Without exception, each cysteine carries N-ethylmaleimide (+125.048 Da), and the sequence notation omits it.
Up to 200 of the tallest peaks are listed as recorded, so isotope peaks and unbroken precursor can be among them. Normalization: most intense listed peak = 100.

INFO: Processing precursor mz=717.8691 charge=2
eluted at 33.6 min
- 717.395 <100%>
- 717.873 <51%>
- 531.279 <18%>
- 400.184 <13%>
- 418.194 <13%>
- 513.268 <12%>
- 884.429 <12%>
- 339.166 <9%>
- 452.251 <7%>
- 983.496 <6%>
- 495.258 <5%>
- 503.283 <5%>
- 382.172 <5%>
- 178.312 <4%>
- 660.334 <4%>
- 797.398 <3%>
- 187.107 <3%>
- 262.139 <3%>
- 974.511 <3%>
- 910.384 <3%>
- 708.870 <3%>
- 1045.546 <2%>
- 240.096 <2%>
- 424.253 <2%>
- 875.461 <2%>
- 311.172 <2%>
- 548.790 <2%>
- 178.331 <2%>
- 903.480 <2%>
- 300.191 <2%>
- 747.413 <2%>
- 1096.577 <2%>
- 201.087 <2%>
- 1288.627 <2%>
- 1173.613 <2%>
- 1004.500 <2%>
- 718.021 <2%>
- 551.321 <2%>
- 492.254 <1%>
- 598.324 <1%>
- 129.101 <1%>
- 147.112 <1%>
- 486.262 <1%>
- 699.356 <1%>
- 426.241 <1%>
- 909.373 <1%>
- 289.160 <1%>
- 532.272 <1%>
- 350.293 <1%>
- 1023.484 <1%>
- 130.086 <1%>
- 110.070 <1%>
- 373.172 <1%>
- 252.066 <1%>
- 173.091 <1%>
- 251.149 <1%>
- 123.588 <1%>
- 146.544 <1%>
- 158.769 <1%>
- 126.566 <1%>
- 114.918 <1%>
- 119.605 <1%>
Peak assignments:
- H immonium, 110.070
- y1-H2O, 129.101
- y1-NH3, 130.086
- y1, 147.112
- b2, 240.096
- y2, 262.139
- LVS internal, 300.191
- a3, 311.172
- b3, 339.166
- y3-NH3, 373.172
- a4, 424.253
- b4, 452.251
- y10++, 492.254
- y5, 532.272
- y11++, 548.790
- b5, 551.321
- y12++, 598.324
- y7, 660.334
- parent-H2O++, 708.870
- parent++, 717.873
- y8, 797.398
- y9, 884.429
- b9, 903.480
- b10, 974.511
- y10, 983.496
- b11, 1045.546
- y11, 1096.577
- b12, 1173.613
- b13, 1288.627
ID: (-17.03)-QQVLVSHGAAAQDK
Est. probability: 99%
Could also be: nothing close
Mods: cyclisation to pyroglutamate on the N-terminus
Calculated monoisotopic mass: 1433.7263 Da
Precursor mass error: -1.8 ppm
Explained intensity: 39%
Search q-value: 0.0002
Order not fixed by the main ion series: Q1-Q2, G8-A9

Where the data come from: Species listed for the study: Yarrowia lipolytica and Rhodotorula toruloides. The sample: strain: IFO0880; material: cells; method: label-free data-dependent acquisition, Orbitrap Fusion Lumos. The peptides result from digestion with trypsin. Fragmentation | HCD.